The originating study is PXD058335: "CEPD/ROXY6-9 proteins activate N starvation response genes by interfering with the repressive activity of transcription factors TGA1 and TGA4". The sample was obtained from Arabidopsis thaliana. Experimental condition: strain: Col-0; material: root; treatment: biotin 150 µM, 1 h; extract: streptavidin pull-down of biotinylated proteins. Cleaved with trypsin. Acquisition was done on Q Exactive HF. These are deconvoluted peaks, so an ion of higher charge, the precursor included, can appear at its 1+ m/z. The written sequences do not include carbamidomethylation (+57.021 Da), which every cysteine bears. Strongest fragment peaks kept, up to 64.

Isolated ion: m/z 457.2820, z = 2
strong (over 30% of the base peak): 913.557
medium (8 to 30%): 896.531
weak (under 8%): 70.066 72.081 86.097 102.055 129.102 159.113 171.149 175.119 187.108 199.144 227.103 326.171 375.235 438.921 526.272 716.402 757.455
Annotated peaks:
175.119 → y_1
757.455 → y_7
913.557 → parent
72.081 → V immonium
86.097 → L/I immonium
102.055 → E immonium
Peptide call: RLEVALGR - high
Elemental formula: C39H72N14O11; Calculated mass: 912.5505 Da; Precursor mass error: -1.2 ppm; Share of listed intensity explained: 79%; Bonds covered: 2 of 7; Precursor neutral mass: 912.549 Da; Order taken from the database: L2-G7